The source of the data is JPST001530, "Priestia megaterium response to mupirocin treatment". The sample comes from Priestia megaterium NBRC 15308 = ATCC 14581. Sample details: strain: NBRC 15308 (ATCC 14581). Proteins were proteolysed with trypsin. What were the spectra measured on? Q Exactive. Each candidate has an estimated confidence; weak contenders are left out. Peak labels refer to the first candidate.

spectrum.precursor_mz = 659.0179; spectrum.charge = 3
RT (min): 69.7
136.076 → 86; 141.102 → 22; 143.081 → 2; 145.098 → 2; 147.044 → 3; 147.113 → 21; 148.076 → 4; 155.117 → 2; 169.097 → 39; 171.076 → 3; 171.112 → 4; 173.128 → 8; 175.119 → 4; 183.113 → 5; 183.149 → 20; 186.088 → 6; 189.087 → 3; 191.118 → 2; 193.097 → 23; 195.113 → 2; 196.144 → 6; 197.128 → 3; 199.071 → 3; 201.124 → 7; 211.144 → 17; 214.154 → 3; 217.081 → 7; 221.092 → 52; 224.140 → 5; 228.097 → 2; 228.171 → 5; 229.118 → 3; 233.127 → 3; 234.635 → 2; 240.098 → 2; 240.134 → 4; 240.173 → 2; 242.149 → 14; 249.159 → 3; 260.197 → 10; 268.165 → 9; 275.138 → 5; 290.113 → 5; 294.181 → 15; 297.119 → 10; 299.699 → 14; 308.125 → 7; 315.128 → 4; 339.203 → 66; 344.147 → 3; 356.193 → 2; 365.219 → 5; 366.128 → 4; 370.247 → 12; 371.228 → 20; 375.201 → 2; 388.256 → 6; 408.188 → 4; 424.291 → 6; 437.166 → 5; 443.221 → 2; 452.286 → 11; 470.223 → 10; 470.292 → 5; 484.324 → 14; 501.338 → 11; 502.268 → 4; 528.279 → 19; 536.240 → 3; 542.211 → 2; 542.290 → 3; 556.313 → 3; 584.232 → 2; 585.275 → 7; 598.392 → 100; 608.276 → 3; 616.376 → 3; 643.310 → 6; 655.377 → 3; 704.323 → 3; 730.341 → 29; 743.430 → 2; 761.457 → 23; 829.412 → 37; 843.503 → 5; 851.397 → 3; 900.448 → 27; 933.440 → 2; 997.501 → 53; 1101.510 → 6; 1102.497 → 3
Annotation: 598.39 [y5+], 136.08 [immonium Y], 339.20 [b3-H2O+], 761.46 [y6+], 147.11 [y1+], 371.23 [y3-NH3+], 211.14 [b2-NH3+], 299.70 [y5++], 370.25 [y3-H2O+], 501.34 [y4+], 452.29 [internal-PLQL], 260.20 [y2+], 297.12 [internal-EGQ-H2O], 388.26 [y3+], 1101.51 [b10+], 228.17 [b2+], 502.27 [internal-YPLQ], 315.13 [internal-EGQ], 542.29 [b5+], 655.38 [b6+], 344.15 [internal-DDL], 443.22 [internal-KEGQ]
Candidates:
1) VKEGQLSEDDLYPLQLK (99%)
Modifications: none; Intensity explained: 43%; Protein's organism: Priestia megaterium; Precursor neutral mass: 1974.032 Da
Probable second peptide in the scan: YGVPAVSDYAFK/2 at m/z 658.83, with 221.09 [b2+], 294.18 [y2+], 365.22 [y3+], 528.28 [y4+], 643.31 [y5+], 730.34 [y6+], 829.41 [y7+], 900.45 [y8+], 997.50 [y9+]